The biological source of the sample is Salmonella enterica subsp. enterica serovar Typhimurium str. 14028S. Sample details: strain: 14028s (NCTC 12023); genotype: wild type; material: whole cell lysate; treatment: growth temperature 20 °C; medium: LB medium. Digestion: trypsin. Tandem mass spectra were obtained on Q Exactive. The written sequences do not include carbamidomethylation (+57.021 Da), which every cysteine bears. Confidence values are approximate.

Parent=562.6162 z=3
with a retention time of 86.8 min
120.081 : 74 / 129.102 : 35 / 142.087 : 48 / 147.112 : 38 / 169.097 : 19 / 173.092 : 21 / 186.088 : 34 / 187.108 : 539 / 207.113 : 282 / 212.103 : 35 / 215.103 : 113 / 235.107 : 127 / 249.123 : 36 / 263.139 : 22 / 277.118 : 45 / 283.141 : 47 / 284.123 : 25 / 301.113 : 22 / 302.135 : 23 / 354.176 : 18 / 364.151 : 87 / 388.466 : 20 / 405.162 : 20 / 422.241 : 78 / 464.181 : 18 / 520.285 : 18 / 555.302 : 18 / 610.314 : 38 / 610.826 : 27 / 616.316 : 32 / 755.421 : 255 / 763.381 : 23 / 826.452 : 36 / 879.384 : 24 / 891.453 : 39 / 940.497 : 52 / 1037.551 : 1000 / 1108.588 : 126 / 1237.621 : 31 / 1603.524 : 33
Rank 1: DVSFEAPNAPHVFQK
Conf.: almost certain
Theoretical neutral mass: 1684.8209 Da | Precursor error: +3.5 ppm | Matched intensity: 90% | Cleavages seen: 10 of 14 | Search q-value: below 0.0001 | Measured neutral mass: 1684.827 Da | Order not fixed by the main ion series: D1-V2, P10-V12, F13-Q14
Assigned peaks:
120.081 → imm F
129.102 → y1-H2O
147.112 → y1
169.097 → internal-AP
186.088 → internal-NA
187.108 → a2
207.113 → internal-SF-CO
212.103 → internal-PN
215.103 → b2
235.107 → internal-SF
249.123 → internal-FE-CO
277.118 → internal-FE
283.141 → internal-APN
284.123 → b3-H2O
302.135 → b3
354.176 → internal-APNA
364.151 → internal-SFE
422.241 → y3
610.314 → y11-H2O^2
616.316 → internal-PNAPHV
755.421 → y6
826.452 → y7
940.497 → y8
1037.551 → y9
1108.588 → y10
1237.621 → y11